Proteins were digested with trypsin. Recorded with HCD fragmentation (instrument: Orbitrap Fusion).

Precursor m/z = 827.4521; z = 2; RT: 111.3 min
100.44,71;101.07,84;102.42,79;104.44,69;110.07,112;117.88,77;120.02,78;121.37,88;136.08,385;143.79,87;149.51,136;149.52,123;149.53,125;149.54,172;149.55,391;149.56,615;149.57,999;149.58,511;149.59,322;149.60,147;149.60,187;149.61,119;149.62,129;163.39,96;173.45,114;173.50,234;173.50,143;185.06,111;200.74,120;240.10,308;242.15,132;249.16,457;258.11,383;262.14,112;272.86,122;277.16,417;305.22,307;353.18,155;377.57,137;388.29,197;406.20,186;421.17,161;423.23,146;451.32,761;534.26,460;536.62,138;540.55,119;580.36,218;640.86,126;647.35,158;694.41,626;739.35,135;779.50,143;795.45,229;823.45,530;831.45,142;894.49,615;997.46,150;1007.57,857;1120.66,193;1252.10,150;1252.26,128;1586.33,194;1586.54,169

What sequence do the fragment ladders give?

Since the precursor at m/z 827.4521 has charge 2+, its neutral mass is 1652.890 Da.

For the y series, read from the C-terminus and start from water plus a proton (19.018):
y1 451.32: +432.30 = K(+304.21)
y2 580.36: +129.04 = E
y3 694.41: +114.05 = N
y4 823.45: +129.04 = E
y5 894.49: +71.04 = A
y6 1007.57: +113.08 = L/I
y7 1120.66: +113.09 = L/I
Gap between the last y ion and the whole peptide (MH+): 533.24 = a gap that this step does not resolve

Stepping through the b ions from the N-terminus, beginning from a proton (1.007):
b2 277.16: +276.15 = a gap that could be L/I + Y
b3 406.20: +129.04 = E
b4 534.26: +128.06 = Q
b5 647.35: +113.09 = L/I

What the steps support is (276.15 Da)EQLLAENEK[TMTpro]; they leave the rest open. Read L as L or I.

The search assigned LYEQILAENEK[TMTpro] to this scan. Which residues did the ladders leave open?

Gap 276.15 -> LY (276.147)
The peptide's calculated mass is 1652.895 Da.

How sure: 0.99
Fragment matches:
| m/z | ion |
|---|---|
| 451.32 | y1 |
| 580.36 | y2 |
| 694.41 | y3 |
| 823.45 | y4 |
| 894.49 | y5 |
| 1007.57 | y6 |
| 1120.66 | y7 |
| 277.16 | b2 |
| 406.20 | b3 |
| 534.26 | b4 |
| 647.35 | b5 |
| 249.16 | a2 |
| 421.17 | int YEQ |
| 101.07 | Q immonium |
| 136.08 | Y immonium |
| 305.22 | whole tag |